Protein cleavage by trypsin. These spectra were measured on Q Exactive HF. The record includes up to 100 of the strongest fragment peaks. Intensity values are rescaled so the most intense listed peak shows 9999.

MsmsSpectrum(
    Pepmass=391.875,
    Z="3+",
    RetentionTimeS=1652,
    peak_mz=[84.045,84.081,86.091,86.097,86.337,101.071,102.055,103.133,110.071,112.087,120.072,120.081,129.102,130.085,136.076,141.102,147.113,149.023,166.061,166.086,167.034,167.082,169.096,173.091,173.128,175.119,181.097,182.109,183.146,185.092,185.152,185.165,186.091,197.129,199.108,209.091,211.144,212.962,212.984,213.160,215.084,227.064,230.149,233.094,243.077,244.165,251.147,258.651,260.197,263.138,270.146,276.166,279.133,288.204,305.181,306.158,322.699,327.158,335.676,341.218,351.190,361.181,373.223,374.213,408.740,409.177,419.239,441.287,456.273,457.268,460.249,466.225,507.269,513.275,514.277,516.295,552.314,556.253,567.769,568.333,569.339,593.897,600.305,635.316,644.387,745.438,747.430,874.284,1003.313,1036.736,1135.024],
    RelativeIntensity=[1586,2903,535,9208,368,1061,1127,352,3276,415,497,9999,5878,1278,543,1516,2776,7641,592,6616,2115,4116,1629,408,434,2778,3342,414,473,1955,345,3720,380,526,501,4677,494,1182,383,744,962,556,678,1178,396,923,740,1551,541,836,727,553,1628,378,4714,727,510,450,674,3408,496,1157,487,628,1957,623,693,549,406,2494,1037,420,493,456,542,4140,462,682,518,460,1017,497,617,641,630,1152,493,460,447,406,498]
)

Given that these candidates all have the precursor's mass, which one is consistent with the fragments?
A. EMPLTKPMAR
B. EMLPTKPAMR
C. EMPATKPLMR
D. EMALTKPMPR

Option: C; peptide: EMPATKPLMR. Matched fragment ions of the b and y series: 3 for A, 3 for B, 11 for C and 2 for D.

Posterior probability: 99%
Fragment ions: 84.045 [imm(E-H2O)] | 84.081 [imm(K-NH3)] | 86.097 [imm(L/I)] | 102.055 [a1] | 112.087 [imm(R-NH3)] | 175.119 [y1] | 233.094 [a2] | 243.077 [b2-H2O] | 258.651 [y4²⁺] | 270.146 [int PAT] | 305.181 [y8³⁺] | 306.158 [y2] | 322.699 [y5²⁺] | 373.223 [y6²⁺] | 408.740 [y7²⁺] | 419.239 [y3] | 457.268 [y8²⁺] | 514.277 [y9-NH3²⁺] | 516.295 [y4] | 644.387 [y5] | 745.438 [y6]